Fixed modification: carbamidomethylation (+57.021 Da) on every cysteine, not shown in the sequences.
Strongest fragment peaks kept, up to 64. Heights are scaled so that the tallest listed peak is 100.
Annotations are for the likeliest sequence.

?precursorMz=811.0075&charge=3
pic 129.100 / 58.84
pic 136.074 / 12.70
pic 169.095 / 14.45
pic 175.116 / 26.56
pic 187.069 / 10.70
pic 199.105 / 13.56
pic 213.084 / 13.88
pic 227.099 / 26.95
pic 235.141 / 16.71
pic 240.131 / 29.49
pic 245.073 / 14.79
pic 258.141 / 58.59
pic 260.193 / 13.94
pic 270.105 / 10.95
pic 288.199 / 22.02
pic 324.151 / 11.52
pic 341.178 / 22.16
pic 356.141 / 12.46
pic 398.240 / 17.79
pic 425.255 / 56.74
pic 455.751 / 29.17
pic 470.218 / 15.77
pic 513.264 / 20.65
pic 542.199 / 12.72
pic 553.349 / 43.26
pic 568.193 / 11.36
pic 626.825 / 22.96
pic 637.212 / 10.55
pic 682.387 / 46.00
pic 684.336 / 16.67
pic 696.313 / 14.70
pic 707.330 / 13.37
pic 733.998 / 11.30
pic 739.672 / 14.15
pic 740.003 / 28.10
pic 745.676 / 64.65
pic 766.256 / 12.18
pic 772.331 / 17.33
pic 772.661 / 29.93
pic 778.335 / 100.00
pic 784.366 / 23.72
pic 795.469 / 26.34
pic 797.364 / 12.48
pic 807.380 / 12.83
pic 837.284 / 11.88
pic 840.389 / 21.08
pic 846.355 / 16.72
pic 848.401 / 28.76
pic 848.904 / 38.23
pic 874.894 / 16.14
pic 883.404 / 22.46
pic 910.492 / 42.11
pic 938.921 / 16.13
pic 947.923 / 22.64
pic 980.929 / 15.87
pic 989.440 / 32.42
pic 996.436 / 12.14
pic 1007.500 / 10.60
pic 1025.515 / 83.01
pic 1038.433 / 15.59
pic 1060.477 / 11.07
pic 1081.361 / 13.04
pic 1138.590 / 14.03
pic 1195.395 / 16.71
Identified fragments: 175.116 y1, 288.199 y2, 425.255 y3, 553.349 y4, 682.387 y5, 795.469 y6, 398.240 y6^2, 910.492 y7, 455.751 y7^2, 1025.515 y8, 513.264 y8^2, 1138.590 y9, 626.825 y10^2, 684.336 y11^2, 848.904 y14^2, 258.141 b2, 568.193 b4, 1007.500 y8-H2O, 840.389 y14-NH3^2, 883.404 y15-H3PO4^2, 947.923 y16-H3PO4^2, 1038.433 y17-H3PO4^2, 240.131 b2-H2O, 341.178 b3-H3PO4, 470.218 b4-H3PO4, 637.212 b5-H3PO4, 766.256 b6-H3PO4, 837.284 b7-H3PO4, 1081.361 b9-H3PO4, 1195.395 b10-H3PO4, 778.335 prec-H3PO4^3, 245.073 int(ED)
First choice: KET[+79.9663]ES[+79.9663]EAEDNLDDLEKHLR [99%]
PTMs: phosphorylation on T3 and phosphorylation on S5
Formula: C93H153N27O45P2
Share of listed intensity explained: 60%
Bond coverage: 14 of 18
Protein match: Serine/arginine repetitive matrix protein 1 (SRRM1, Q8IYB3)
Residues: 870-888
Protein's organism: Homo sapiens

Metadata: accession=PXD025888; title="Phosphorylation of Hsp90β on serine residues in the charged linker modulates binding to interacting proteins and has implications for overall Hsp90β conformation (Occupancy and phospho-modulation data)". Sample: Homo sapiens. The experiment used Orbitrap Fusion as its mass spectrometer.